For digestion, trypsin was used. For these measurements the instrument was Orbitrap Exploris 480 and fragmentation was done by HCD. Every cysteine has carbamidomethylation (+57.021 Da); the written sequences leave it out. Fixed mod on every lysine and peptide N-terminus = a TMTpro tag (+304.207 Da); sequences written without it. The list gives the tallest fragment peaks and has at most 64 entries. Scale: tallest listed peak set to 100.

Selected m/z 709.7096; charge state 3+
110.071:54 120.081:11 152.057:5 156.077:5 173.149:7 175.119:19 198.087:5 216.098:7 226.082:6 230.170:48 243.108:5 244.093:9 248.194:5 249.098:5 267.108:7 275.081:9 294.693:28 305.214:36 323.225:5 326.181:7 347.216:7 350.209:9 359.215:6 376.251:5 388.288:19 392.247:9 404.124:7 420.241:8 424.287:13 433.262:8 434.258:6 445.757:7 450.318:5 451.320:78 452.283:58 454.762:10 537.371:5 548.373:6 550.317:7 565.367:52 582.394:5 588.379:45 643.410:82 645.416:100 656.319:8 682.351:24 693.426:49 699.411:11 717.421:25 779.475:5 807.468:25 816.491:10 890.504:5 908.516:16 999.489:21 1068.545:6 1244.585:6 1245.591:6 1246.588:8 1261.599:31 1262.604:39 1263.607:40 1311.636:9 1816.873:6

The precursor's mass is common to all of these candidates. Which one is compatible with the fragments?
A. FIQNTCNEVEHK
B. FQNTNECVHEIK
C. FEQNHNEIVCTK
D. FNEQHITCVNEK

A, peptide FIQNTCNEVEHK.

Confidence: very strong, 99%
Fragment ions: 110.071 -> H immonium, 120.081 -> F immonium, 198.087 -> int NT-H2O, 216.098 -> int NT, 226.082 -> int NE-H2O, 243.108 -> int QN, 244.093 -> int NE, 249.098 -> int EH-H2O, 267.108 -> int EH, 275.081 -> int CN, 294.693 -> y2(2+), 305.214 -> cleaved tag, 350.209 -> y3-H2O(2+), 359.215 -> y3(2+), 404.124 -> int CNE, 424.287 -> a1, 451.320 -> y1, 452.283 -> b1, 537.371 -> a2, 565.367 -> b2, 588.379 -> y2, 693.426 -> b3, 699.411 -> y3-H2O, 717.421 -> y3, 779.475 -> a4, 807.468 -> b4, 816.491 -> y4, 890.504 -> b5-H2O, 908.516 -> b5, 1068.545 -> b6, 1311.636 -> b8